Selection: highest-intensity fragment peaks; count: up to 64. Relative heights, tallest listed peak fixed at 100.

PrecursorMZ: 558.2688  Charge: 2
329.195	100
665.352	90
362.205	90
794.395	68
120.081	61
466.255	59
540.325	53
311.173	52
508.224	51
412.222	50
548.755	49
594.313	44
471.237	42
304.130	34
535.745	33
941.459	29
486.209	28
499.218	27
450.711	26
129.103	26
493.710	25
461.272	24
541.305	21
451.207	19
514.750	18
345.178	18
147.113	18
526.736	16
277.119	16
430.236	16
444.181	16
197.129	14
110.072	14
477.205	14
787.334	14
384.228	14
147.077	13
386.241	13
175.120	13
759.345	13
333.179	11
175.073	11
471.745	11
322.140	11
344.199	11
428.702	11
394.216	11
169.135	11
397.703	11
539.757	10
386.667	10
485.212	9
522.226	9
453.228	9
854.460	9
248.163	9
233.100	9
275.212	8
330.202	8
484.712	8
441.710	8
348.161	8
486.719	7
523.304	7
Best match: SSFEAQHPGR (confidence 0.99)
Modifications: none
Molecular formula: C47H70N16O16
Mass error: +6.7 ppm
Backbone bonds with an ion: 8 of 9
From protein: DNA-directed RNA polymerase subunit beta' (rpoC, Q727C6)
Species: Nitratidesulfovibrio vulgaris
Neutral mass: 1114.523 Da
Ion assignments: 110.072 = imm. H; 120.081 = imm. F; 147.077 = a2; 175.073 = b2; 175.120 = y1; 277.119 = internal FE; 304.130 = b3-H2O; 322.140 = b3; 329.195 = y3; 333.179 = y6(2+); 397.703 = y7(2+); 466.255 = y4; 471.237 = y8(2+); 514.750 = y9(2+); 522.226 = b5; 594.313 = y5; 665.352 = y6; 759.345 = a7; 787.334 = b7; 794.395 = y7; 941.459 = y8

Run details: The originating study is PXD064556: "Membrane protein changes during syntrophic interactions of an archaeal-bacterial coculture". Organisms in this study: Nitratidesulfovibrio vulgaris str. Hildenborough and Methanococcus maripaludis S2. The sample: material: whole cells; medium: CCMA medium, anaerobic, 37 °C; time: stationary phase. enzyme=trypsin. Mass spectrometer Orbitrap Exploris 480, fragmentation HCD.